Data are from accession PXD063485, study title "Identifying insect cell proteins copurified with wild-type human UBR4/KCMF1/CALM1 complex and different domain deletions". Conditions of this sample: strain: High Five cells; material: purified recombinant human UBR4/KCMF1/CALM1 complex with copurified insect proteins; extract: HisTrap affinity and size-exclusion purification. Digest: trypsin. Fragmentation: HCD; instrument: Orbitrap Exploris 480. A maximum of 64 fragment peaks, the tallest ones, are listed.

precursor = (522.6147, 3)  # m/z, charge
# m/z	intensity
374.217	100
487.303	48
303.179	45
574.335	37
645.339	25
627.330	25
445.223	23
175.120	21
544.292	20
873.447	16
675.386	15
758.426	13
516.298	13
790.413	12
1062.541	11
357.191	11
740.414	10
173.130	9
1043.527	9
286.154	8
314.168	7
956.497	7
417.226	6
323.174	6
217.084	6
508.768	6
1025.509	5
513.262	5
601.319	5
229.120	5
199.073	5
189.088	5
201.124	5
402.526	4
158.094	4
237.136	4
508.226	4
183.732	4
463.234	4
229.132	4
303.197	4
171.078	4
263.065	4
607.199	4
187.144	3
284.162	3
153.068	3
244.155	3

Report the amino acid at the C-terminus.
The residue is arginine (R).

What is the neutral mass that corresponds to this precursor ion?
In daltons, 1564.822, from (m/z − 1.00728) × 3.

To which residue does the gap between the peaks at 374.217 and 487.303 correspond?
The interval measures 113.086 and matches leucine or isoleucine (L/I), residue mass 113.084.

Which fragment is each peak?
y1-NH3+ 158.094, int(TS-H2O) 171.078, int(VT-CO) 173.130, y1+ 175.120, int(TS) 189.088, int(DT-H2O) 199.073, int(VT) 201.124, int(DT) 217.084, int(LD) 229.120, y2-NH3+ 229.132, int(VH) 237.136, y5++ 244.155, y3-NH3+ 286.154, y3+ 303.179, b6-H2O++ 323.174, y4-NH3+ 357.191, y4+ 374.217, b4-H2O+ 445.223, b4+ 463.234, y5+ 487.303, b5-H2O+ 544.292, y6+ 574.335, b6-H2O+ 645.339, y7+ 675.386, b7-H2O+ 758.426, y8+ 790.413, b8-H2O+ 873.447

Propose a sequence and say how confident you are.
EPVHVTLDTSLAGAR
Probability correct: 0.99
Alternatives: n/a

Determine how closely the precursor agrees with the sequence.
Error in ppm: +0.9 (calculated m/z 522.6142).

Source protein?
Eukaryotic translation initiation factor 3 subunit F (LOC113506587, A0A7E5WWK3), residues 111 to 125.

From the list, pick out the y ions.
y1, y3, y4, y5, y6, y7 and y8.